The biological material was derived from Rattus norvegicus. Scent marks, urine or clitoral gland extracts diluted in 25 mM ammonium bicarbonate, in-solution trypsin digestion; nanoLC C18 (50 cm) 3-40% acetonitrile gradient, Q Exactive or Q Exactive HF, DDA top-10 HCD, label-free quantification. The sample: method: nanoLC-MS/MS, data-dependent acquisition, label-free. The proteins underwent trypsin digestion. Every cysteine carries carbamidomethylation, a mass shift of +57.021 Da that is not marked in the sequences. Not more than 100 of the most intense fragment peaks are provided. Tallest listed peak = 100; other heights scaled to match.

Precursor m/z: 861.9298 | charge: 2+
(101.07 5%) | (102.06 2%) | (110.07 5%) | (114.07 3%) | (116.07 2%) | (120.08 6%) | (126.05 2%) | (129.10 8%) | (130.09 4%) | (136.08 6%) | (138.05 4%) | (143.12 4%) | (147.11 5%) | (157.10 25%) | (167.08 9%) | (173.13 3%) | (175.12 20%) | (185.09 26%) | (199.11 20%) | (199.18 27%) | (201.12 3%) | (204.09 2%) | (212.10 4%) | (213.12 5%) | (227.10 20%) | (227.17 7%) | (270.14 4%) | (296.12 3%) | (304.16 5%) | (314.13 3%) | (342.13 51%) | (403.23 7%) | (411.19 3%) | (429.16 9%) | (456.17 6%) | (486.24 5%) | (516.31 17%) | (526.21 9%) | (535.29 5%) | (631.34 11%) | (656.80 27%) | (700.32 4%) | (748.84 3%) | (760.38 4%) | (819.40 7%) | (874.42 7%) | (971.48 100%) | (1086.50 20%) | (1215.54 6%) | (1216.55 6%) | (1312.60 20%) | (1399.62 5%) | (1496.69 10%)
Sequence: IIPSPEDPNEDIVER, 0.99
Formula: C74H119N19O28
Monoisotopic mass: 1721.8472 Da
Explained intensity: 86%
Backbone bonds with an ion: 13 of 14
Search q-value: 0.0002
Protein: Joining chain of multimeric IgA and IgM (Jchain, G3V6G1)
Order not shown by the fragments: none
Matched peaks: Imm-E = 102.06; internal-PS-CO = 157.10; internal-PS-H2O = 167.08; y_1 = 175.12; internal-PS = 185.09; internal-PE-CO = 199.11; a_2 = 199.18; internal-PN = 212.10; internal-PE = 227.10; b_2 = 227.17; internal-SPE-H2O = 296.12; y_2 = 304.16; internal-SPE = 314.13; internal-PED = 342.13; y_3 = 403.23; internal-PSPE = 411.19; internal-SPED = 429.16; internal-EDPN = 456.17; y_8^2 = 486.24; y_4 = 516.31; internal-PSPED = 526.21; y_5 = 631.34; y_11^2 = 656.80; y_12^2 = 700.32; y_13^2 = 748.84; y_6 = 760.38; y_7 = 874.42; y_8 = 971.48; y_9 = 1086.50; y_10 = 1215.54; y_10 isotope = 1216.55; y_11 = 1312.60; y_12 = 1399.62; y_13 = 1496.69